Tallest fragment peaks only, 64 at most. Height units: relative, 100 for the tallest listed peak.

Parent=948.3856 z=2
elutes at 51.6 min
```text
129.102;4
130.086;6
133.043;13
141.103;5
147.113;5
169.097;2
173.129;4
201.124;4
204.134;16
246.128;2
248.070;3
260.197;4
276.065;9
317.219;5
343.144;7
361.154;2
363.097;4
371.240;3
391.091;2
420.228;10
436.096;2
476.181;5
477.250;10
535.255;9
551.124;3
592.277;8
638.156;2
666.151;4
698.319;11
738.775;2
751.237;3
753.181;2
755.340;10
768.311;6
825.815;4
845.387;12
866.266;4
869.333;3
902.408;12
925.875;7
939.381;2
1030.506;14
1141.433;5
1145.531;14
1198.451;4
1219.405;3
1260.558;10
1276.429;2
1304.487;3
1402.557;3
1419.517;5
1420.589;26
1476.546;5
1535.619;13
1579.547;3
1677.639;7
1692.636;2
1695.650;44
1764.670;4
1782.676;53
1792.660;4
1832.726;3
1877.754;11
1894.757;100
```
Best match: LSC(cam)DC(cam)DDKFYD(cam)C(cam)LK (low, 60%); or LSC(cam)DC(cam)DDK(cam)FYDC(cam)LK (very low, 10%)
Positional isomers that this scan does not fully resolve.
Observed mass: 1894.757 Da
Assignments under the best match:
ion	m/z
y1	147.113
y2	260.197
y3	420.228
y4	592.277
y5	755.340
y6	902.408
y7	1030.506
y8	1145.531
y9	1260.558
y10	1420.589
y11	1535.619
y11++	768.311
y12	1695.650
y13	1782.676
b2	201.124
b3	361.154
b4	476.181
b6	751.237
b7	866.266
b9	1141.433
b10	1304.487
b11	1476.546
b11++	738.775
y1-H2O	129.102
y1-NH3	130.086
y12-H2O	1677.639
y13-H2O	1764.670
b3-H2O	343.144
a2	173.129
parent-H2O++	939.381
internal SC(cam)	248.070
internal C(cam)D	276.065
internal SC(cam)D	363.097
internal DC(cam)D	391.091
internal C(cam)DC(cam)	436.096
internal C(cam)DC(cam)D	551.124
C(cam) immonium	133.043

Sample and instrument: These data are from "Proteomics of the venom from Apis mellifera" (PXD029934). Sample from Apis mellifera. Crude venom squeezed from glands and reservoirs into water; reduced, alkylated, trypsin-digested, desalted on C18; nano-LC on Acclaim PepMap C18 (123 min gradient) with Q Exactive HF-X, label-free data-dependent acquisition. Sample conditions: material: crude venom. The digest was prepared with trypsin. Source instrument: Q Exactive HF-X.